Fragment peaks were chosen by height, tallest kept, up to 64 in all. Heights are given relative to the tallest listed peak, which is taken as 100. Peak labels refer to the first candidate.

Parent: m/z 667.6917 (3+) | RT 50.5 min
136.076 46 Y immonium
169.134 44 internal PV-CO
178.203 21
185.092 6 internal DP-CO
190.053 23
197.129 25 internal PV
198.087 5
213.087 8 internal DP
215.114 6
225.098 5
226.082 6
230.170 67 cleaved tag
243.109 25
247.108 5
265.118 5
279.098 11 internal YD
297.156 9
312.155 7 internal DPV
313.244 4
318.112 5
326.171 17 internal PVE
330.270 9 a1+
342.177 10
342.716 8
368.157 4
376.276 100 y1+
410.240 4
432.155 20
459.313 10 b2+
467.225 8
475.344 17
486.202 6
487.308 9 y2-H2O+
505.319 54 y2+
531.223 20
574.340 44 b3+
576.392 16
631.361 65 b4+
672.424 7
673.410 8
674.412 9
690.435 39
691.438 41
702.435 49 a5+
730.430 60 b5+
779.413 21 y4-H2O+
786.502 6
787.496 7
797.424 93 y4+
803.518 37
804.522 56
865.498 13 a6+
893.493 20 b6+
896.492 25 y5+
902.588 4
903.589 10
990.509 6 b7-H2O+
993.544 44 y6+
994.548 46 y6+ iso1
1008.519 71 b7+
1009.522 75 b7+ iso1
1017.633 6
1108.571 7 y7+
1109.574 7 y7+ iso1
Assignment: K(tmt)TDGVYDPVEYEK(tmt)
P(correct): 95%
Modifications: a TMT 6/10/11-plex tag on K1 and a TMT 6/10/11-plex tag on K13 | Intensity explained: 70% | Backbone bonds with an ion: 10 of 12 | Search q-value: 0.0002 | Taxon: Mus musculus | Measured neutral mass: 2000.053 Da

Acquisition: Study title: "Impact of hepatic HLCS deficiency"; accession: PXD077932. The sample comes from Mus musculus. Conditions of this sample: run type: fraction series; material: liver; genotype: Hlcs floxed; time: 24 h fasted; tmt mix: eGFP-injected control and iCre-injected Hlcs liver knockout; fraction: 19. The sample was digested using trypsin. Acquisition details: instrument Orbitrap Fusion Lumos, fragmentation HCD.